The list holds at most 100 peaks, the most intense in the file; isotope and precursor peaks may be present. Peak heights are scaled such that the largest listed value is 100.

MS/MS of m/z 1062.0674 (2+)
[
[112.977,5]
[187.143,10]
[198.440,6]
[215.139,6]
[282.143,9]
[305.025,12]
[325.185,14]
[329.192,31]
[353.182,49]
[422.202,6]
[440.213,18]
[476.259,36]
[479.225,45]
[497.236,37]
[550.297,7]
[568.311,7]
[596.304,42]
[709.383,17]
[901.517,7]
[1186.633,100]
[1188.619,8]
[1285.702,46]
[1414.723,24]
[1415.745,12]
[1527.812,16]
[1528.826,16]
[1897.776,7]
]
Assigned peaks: 282.143 [b3] | 325.185 [a4] | 329.192 [y3] | 353.182 [b4] | 422.202 [b5-H2O] | 440.213 [b5] | 476.259 [y4] | 479.225 [b6-H2O] | 497.236 [b6] | 568.311 [a7] | 596.304 [b7] | 709.383 [b8] | 901.517 [y8] | 1186.633 [y11] | 1285.702 [y12] | 1414.723 [y13] | 1527.812 [y14] | 1528.826 [y14 iso1]
Peptide: (pyro)-QLGASGVLEVGNNIQAIFGPR - firm
Formula: C94H151N27O29
Error: +1.5 ppm
Source protein: PTS system glucose-specific EIICBA component (ptsG, P20166)
Precursor neutral mass: 2122.120 Da
Residues the ladder does not order: Q1-G3, G11-N13, I14-I17, G19-R21

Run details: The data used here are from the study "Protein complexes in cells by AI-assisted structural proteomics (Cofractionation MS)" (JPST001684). Sample species: Bacillus subtilis subsp. subtilis str. 168. Sample conditions: strain: 168. Digestion of the proteins employed trypsin. Spectrometer: Q Exactive.